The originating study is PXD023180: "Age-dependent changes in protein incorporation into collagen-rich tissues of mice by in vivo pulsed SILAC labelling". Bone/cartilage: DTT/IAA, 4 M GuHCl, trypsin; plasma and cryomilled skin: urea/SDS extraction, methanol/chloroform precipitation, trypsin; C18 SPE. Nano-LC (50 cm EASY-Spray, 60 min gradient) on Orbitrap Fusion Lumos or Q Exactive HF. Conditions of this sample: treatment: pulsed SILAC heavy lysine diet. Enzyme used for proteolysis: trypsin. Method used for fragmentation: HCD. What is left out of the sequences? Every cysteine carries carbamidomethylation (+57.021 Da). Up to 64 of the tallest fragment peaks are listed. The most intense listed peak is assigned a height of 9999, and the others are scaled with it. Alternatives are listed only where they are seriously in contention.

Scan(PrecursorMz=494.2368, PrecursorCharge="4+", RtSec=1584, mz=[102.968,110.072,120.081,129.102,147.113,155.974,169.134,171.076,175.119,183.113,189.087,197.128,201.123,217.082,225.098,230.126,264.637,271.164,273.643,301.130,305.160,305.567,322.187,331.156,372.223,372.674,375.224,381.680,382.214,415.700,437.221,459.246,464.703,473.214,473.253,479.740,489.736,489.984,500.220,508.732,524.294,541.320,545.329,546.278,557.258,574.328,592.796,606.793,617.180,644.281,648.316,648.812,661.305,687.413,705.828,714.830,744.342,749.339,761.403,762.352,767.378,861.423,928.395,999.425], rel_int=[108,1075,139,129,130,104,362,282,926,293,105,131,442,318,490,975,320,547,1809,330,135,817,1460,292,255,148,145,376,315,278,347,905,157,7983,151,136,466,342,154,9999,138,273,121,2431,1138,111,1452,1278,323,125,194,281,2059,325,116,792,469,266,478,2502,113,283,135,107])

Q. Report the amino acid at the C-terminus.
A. That is arginine (R).

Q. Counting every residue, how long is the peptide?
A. Its length is 16 residues.

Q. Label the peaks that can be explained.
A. 175.12 y1, 322.19 y2, 459.25 y3, 230.13 y3^2+, 546.28 y4, 273.64 y4^2+, 661.31 y5, 331.16 y5^2+, 762.35 y6, 381.68 y6^2+, 861.42 y7, 479.74 y8^2+, 541.32 b4, 271.16 b4^2+, 415.70 b6^2+, 473.21 b7^2+, 508.73 b8^2+, 557.26 b9^2+, 606.79 b10^2+, 714.83 b12^2+, 305.16 y2-NH3, 264.64 y4-H2O^2+, 644.28 y5-NH3, 744.34 y6-H2O, 372.67 y6-H2O^2+, 524.29 b4-NH3, 928.40 b7-NH3, 464.70 b7-NH3^2+, 999.43 b8-NH3, 500.22 b8-NH3^2+, 648.32 b11-H2O^2+, 705.83 b12-H2O^2+, 749.34 b13-H2O^2+, 489.74 parent-H2O^4+, 489.98 parent-NH3^4+, 169.13 internal PV-CO, 183.11 internal VT-H2O, 189.09 internal TD-CO, 197.13 internal PV, 201.12 internal VT, 217.08 internal TD, 225.10 internal SH, 110.07 imm(H), 120.08 imm(F), 648.81 b11-H2O^2+ iso1

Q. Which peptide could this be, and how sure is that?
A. RLRDCEDAPVTDSHFR
Estimated probability: 0.99

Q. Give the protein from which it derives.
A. Cartilage intermediate layer protein 2 (Cilp2, D3Z7H8), residues 889 to 904.